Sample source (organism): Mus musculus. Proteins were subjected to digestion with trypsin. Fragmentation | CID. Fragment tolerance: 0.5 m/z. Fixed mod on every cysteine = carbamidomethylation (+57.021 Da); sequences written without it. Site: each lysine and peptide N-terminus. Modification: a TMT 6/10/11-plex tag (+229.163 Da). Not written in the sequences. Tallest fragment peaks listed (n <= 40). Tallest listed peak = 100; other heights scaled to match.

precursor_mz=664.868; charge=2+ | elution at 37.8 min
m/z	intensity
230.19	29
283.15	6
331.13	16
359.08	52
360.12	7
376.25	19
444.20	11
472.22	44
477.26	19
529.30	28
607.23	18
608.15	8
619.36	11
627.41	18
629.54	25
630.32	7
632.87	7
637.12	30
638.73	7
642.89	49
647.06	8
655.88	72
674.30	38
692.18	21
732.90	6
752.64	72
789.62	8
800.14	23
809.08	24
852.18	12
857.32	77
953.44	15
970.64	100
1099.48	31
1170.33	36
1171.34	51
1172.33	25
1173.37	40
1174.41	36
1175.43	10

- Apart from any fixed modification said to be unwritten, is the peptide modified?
  No, none.

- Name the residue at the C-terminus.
  Lysine, K.

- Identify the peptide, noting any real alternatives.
  ELGYCTK (confidence 99%)

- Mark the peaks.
  331.13 (a1), 359.08 (b1), 360.12 (b1+i), 376.25 (y1), 444.20 (a2), 472.22 (b2), 477.26 (y2), 529.30 (b3), 619.36 (y3-18), 637.12 (y3), 655.88 (parent-18^2), 674.30 (b4-18), 692.18 (b4), 800.14 (y4), 852.18 (b5), 857.32 (y5), 953.44 (b6), 970.64 (y6)

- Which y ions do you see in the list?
  y1, y2, y3, y4, y5 and y6.